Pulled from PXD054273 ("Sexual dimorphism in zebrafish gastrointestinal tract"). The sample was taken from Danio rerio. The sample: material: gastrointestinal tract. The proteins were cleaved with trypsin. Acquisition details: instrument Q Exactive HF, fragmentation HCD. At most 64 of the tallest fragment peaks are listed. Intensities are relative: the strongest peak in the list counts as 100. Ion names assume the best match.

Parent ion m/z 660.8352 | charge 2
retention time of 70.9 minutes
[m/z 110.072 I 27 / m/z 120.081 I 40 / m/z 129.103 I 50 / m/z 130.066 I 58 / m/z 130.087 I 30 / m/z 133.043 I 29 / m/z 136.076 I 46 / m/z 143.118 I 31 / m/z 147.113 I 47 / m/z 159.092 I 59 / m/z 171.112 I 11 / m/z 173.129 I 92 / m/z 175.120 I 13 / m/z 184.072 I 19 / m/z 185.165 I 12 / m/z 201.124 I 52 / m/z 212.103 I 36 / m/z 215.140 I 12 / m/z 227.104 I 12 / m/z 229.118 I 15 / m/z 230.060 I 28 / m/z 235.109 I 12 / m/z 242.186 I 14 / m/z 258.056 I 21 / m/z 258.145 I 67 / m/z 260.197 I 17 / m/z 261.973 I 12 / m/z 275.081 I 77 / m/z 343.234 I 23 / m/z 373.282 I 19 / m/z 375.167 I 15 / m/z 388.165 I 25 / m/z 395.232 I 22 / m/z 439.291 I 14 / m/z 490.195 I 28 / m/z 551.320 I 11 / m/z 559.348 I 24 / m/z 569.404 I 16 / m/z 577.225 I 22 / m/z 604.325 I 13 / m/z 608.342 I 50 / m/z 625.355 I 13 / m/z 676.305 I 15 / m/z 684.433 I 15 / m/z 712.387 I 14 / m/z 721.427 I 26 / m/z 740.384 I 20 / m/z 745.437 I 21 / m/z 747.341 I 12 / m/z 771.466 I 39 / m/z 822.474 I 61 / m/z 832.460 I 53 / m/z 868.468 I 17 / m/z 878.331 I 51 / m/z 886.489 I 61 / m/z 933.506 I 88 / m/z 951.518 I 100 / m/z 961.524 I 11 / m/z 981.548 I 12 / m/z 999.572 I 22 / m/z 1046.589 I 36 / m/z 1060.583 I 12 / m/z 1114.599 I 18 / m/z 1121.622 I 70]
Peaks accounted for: 147.113 is y1+ | 260.197 is y2+ | 373.282 is y3+ | 559.348 is y5+ | 832.460 is y7+ | 933.506 is y8+ | 1046.589 is y9+ | 275.081 is b2+ | 388.165 is b3+ | 129.103 is y1-H2O+ | 130.087 is y1-NH3+ | 242.186 is y2-H2O+ | 258.056 is b2-NH3+ | 133.043 is a1+ | 375.167 is TSW internal | 159.092 is immonium W
Best match: C[Carbamidomethyl]NLTSWGELLK
Estimated confidence: very high, 99%
Mods: carbamidomethylation on C1 | Molecular formula: C58H93N15O18S | Bond coverage: 7 of 10 | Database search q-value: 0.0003 | Specificity: one end was not made by the enzyme